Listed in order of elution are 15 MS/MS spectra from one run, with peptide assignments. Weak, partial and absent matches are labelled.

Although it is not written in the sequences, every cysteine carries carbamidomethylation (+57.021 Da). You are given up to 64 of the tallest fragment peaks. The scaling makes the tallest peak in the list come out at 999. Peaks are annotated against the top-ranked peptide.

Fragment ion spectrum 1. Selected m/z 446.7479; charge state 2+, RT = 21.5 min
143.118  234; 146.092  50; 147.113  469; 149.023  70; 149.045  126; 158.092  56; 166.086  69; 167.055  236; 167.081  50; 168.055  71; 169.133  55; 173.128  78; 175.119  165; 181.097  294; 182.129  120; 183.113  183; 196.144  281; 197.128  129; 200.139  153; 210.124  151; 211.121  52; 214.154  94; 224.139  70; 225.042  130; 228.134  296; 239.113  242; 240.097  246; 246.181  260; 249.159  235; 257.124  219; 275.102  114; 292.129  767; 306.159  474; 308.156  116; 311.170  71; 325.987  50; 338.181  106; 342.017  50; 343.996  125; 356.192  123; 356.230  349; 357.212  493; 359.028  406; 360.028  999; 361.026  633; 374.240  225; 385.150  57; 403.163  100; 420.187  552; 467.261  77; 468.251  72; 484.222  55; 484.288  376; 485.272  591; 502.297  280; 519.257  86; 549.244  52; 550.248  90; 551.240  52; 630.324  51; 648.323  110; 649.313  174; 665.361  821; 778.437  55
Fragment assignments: 147.113 [y1]; 200.139 [a3]; 210.124 [b3-H2O]; 228.134 [b3]; 246.181 [y2]; 356.192 [internal QQV]; 356.230 [y3-H2O]; 357.212 [y3-NH3]; 374.240 [y3]; 420.187 [internal YQQ]; 484.288 [y4-H2O]; 485.272 [y4-NH3]; 502.297 [y4]; 519.257 [b5]; 665.361 [y5]; 778.437 [y6]
Suggested sequence: GGLYQQVK
Reliability: 95%
Calculated monoisotopic mass: 891.4814 Da; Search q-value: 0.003; Residues whose order the peaks leave open: none

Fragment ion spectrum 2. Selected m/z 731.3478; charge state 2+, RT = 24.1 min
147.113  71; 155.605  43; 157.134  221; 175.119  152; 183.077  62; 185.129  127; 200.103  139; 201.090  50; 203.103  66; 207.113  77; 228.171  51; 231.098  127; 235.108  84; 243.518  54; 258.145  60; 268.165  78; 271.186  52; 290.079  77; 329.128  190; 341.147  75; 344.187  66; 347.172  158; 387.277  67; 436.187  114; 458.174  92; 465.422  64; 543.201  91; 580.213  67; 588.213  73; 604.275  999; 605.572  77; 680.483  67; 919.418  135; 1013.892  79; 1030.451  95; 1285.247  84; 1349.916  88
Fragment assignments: 147.113 [y1]; 157.134 [a2]; 185.129 [b2]; 203.103 [internal TE-CO]; 231.098 [internal TE]; 258.145 [y2-H2O]; 268.165 [b3-H2O]; 290.079 [internal CE]; 329.128 [internal PAC]; 436.187 [y3]; 458.174 [internal PACE]; 604.275 [y5]; 919.418 [y8]; 1030.451 [y9-NH3]
Suggested sequence: AITEQDSIPACEK
Reliability: 90%
Calculated monoisotopic mass: 1460.6817 Da; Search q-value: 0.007; Residues whose order the peaks leave open: A1-I2, T3-Q5, D6-I8, P9-A10, C11-E12

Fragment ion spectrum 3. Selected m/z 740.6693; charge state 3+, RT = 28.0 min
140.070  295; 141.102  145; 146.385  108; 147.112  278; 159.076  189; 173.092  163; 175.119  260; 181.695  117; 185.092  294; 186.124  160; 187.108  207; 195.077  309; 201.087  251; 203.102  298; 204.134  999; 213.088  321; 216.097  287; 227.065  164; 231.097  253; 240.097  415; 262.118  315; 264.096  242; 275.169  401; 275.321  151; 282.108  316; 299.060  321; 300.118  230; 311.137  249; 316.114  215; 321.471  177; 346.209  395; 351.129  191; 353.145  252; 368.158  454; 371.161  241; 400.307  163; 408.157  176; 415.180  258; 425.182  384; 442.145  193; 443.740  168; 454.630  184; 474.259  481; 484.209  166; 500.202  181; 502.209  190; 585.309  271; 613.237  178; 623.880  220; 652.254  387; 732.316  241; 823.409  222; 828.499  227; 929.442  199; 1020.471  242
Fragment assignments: 147.112 [y1]; 186.124 [y2-H2O]; 187.108 [y2-NH3]; 203.102 [a2]; 204.134 [y2]; 213.088 [b2-H2O]; 231.097 [b2]; 275.169 [y3]; 300.118 [b3-H2O]; 316.114 [internal AED]; 346.209 [y4]; 371.161 [b4-H2O]; 415.180 [internal AEDV]; 474.259 [y5]; 500.202 [b5-H2O]; 585.309 [y6-NH3]; 732.316 [b7]
Suggested sequence: ETSAEDVEAATEEQQQQAAGK
Reliability: 90%
Calculated monoisotopic mass: 2218.9826 Da; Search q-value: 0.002; Residues whose order the peaks leave open: E1-T2, S3-V7, E8-Q16

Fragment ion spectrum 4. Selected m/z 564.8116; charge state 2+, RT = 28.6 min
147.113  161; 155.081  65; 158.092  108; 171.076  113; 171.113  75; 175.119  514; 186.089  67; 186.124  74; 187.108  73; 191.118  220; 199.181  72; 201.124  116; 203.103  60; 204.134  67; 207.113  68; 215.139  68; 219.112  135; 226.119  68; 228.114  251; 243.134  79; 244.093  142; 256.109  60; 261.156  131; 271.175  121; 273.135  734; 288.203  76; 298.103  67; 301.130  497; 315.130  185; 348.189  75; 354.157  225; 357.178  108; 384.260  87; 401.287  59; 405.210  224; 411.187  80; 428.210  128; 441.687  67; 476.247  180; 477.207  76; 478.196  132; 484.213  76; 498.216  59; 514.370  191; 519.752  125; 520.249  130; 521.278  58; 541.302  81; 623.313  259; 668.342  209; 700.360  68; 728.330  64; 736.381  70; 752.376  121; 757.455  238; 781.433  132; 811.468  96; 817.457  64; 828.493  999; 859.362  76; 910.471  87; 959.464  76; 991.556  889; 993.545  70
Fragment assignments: -
Suggested sequence: unassigned

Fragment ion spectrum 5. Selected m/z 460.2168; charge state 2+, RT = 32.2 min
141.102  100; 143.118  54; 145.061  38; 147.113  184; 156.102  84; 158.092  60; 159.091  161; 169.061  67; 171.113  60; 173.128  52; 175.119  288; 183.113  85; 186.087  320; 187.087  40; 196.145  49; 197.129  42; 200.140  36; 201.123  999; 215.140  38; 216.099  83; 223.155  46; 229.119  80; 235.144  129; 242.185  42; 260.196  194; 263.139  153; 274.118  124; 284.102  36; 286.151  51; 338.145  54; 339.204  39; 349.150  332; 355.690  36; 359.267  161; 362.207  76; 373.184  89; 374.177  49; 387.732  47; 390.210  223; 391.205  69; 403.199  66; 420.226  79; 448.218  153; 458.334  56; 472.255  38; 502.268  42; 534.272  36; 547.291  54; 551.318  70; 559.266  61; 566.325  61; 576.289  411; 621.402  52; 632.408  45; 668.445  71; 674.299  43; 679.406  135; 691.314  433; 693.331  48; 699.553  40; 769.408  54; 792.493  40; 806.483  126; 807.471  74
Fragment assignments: 158.092 [y1-NH3]; 159.091 [immonium W]; 175.119 [y1]; 201.123 [a2]; 216.099 [internal SQ]; 229.119 [b2]; 274.118 [internal WS]; 286.151 [y2-NH3]; 373.184 [y3-NH3]; 390.210 [y3]; 559.266 [y4-NH3]; 576.289 [y4]; 691.314 [y5]
Suggested sequence: DLDWSQR
Reliability: 60%

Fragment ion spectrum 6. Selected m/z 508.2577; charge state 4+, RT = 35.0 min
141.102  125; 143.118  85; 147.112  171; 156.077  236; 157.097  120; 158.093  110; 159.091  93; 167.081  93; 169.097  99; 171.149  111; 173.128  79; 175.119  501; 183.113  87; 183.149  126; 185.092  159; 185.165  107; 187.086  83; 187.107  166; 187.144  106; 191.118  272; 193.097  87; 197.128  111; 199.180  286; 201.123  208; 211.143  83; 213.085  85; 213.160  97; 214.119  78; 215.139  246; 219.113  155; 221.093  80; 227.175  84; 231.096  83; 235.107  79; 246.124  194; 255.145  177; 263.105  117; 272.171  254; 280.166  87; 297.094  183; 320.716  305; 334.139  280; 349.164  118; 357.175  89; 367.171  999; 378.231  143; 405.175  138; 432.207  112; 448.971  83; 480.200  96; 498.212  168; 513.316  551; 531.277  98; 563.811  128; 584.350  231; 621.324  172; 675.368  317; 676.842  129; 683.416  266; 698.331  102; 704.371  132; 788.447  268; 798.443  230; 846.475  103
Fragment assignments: 158.093 [y1-NH3]; 175.119 [y1]; 255.145 [y2-NH3]; 272.171 [y2]; 320.716 [y5²⁺]; 378.231 [y6²⁺]; 432.207 [b4]; 531.277 [b5]; 563.811 [y9²⁺]; 621.324 [y10²⁺]; 676.842 [y11-H2O²⁺]
Suggested sequence: TSKDVEEDLEEDRLVPR
Reliability: 95%
Calculated monoisotopic mass: 2028.9964 Da; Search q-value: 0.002; Residues whose order the peaks leave open: T1-D4, L9-E11, R13-V15

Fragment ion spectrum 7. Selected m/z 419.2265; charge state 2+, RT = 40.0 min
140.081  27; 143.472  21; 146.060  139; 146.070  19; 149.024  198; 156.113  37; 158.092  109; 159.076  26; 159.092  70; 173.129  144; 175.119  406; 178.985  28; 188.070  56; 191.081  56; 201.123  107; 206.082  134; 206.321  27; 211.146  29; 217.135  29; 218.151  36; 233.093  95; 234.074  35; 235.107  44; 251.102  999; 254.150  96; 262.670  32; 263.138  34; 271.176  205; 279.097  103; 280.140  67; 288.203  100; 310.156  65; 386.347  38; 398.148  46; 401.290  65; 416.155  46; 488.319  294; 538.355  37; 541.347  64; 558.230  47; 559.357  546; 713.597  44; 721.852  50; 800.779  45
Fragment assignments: 158.092 [y1-NH3]; 175.119 [y1]; 235.107 [b2]; 271.176 [y2-NH3]; 288.203 [y2]; 401.290 [y3]; 488.319 [y4]
Suggested sequence: SFDSLLR
Reliability: 80%

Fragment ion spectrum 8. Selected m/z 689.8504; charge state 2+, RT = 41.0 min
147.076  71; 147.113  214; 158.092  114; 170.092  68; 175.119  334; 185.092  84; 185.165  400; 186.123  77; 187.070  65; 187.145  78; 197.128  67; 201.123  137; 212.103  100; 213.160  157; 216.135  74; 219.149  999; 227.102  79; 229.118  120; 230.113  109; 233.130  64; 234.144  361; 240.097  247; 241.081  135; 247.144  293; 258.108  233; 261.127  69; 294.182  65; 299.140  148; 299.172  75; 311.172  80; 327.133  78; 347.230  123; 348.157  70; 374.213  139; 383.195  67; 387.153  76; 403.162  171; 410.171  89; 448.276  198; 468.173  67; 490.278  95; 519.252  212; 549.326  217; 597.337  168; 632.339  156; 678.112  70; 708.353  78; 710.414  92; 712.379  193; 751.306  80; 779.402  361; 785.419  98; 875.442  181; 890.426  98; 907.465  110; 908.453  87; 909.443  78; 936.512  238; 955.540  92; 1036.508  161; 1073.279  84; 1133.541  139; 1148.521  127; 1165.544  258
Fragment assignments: -
Suggested sequence: unidentified

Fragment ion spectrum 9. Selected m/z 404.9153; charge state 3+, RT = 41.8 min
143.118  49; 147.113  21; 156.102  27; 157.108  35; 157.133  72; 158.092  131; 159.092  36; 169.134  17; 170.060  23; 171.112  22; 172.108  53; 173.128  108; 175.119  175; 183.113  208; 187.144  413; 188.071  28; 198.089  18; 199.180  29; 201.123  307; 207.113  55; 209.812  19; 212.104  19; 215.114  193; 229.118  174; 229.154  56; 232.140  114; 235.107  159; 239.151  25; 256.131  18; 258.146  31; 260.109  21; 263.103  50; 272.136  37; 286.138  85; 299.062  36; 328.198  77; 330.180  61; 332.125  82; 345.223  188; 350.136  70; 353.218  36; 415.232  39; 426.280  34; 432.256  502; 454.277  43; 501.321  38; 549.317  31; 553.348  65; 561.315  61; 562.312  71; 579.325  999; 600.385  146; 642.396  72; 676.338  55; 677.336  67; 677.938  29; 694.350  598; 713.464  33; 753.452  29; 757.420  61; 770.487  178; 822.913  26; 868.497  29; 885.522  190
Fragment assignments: 147.113 [y1]; 187.144 [a2]; 501.321 [y4]; 600.385 [y5]; 713.464 [y6]; 753.452 [y7-NH3]; 770.487 [y7]; 868.497 [y8-NH3]; 885.522 [y8]
Suggested sequence: TLLDGLVRPTK
Reliability: 80%
Probable co-eluting peptide: LDFSIGR (2+), giving 175.119 [y1]; 229.118 [b2]; 232.140 [y2]; 345.223 [y3]; 432.256 [y4]; 579.325 [y5]; 694.350 [y6]

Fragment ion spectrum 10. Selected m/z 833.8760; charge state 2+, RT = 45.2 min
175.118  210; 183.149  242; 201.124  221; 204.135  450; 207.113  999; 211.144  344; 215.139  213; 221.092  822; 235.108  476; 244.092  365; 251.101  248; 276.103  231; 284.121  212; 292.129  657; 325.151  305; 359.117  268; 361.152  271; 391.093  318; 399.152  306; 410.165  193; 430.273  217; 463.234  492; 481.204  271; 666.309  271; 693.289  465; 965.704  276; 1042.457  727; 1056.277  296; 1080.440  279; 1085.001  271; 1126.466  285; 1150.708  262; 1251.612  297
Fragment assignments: 204.135 [y2]; 207.113 [a2]; 235.108 [b2]; 292.129 [internal YGA]; 391.093 [internal DDC]; 463.234 [y4]; 693.289 [y6]; 1042.457 [y9]
Suggested sequence: AYYGAVSYVDDCVGK
Reliability: 85%
Calculated monoisotopic mass: 1665.7345 Da; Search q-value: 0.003; Residues whose order the peaks leave open: A1-Y2, Y3-V6, S7-V9, C12-V13, G14-K15

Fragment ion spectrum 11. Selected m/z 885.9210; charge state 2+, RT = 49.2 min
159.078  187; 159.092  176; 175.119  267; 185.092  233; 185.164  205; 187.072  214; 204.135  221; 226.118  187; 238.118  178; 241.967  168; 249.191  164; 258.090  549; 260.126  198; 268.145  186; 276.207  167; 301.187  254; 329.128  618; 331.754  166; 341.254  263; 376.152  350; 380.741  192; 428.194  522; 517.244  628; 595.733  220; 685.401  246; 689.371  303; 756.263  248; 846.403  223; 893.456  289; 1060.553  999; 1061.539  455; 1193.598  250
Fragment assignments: -
Suggested sequence: no peptide assigned

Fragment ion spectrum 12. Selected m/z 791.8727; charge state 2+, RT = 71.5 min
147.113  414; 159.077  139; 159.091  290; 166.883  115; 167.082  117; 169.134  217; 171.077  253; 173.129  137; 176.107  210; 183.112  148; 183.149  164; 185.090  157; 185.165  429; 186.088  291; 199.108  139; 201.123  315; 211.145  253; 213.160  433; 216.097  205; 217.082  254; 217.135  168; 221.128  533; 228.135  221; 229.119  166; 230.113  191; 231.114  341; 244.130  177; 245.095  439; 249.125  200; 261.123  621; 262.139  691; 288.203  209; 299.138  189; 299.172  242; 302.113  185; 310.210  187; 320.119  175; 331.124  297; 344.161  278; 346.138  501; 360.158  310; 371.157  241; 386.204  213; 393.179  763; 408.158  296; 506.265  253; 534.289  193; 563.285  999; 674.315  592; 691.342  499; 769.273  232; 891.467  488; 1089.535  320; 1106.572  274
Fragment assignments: -
Suggested sequence: unassigned

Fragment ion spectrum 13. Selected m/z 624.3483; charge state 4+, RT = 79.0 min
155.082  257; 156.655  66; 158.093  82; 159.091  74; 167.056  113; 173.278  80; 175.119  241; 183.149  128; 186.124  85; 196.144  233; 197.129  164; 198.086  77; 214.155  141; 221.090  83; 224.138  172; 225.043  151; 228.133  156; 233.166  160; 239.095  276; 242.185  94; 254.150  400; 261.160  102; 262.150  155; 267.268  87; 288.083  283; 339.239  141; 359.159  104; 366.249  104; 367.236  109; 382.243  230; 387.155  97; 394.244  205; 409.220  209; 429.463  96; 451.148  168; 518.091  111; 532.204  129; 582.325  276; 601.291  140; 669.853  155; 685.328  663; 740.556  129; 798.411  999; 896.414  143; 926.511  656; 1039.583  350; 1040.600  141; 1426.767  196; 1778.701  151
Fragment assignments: 155.082 [internal PG]; 158.093 [y1-NH3]; 175.119 [y1]; 214.155 [a2]; 221.090 [internal YG]; 224.138 [b2-H2O]; 233.166 [internal LF-CO]; 242.185 [internal LK]; 254.150 [internal PGV]; 261.160 [internal LF]; 288.083 [internal GDD]; 339.239 [internal LKP]; 367.236 [internal PGVI]; 382.243 [internal KPGV]; 394.244 [b4-H2O]; 409.220 [y3]; 451.148 [internal YGDD]; 669.853 [b13-H2O²⁺]; 685.328 [y5]; 798.411 [y6]; 926.511 [y7]; 1039.583 [y8]
Suggested sequence: QLGLKPGVIYGDDVLKLFEYAR
Reliability: 90%
Calculated monoisotopic mass: 2493.3631 Da; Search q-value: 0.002; Residues whose order the peaks leave open: Q1-V14, F18-E19, Y20-A21

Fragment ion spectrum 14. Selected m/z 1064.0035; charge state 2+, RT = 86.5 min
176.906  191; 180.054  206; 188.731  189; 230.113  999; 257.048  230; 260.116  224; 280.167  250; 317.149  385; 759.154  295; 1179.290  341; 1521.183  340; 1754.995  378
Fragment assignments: -
Suggested sequence: no peptide assigned

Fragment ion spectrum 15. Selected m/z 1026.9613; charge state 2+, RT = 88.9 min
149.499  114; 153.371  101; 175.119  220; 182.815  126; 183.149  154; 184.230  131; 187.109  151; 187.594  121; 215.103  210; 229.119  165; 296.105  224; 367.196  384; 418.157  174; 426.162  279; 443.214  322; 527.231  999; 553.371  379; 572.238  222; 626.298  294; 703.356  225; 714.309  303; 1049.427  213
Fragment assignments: 187.109 [y2-NH3]; 229.119 [internal DI]; 367.196 [y3]; 418.157 [b5]; 527.231 [y4]; 572.238 [b7-H2O]; 626.298 [y5]
Suggested sequence: AGSSDATLADIFDYVCYGK
Reliability: 60%

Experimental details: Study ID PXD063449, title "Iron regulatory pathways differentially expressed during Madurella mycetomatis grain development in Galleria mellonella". Species sampled: Madurella mycetomatis. The sample: strain: MM55; material: mycelia; treatment: iron limitation; time: 7 days; medium: iron-deplete yeast nitrogen base with glucose and glutamine, pH 6.5; extract: SDS lysate, FASP tryptic digest. Enzyme used for proteolysis: trypsin. For these measurements the instrument was Q Exactive and fragmentation was done by HCD.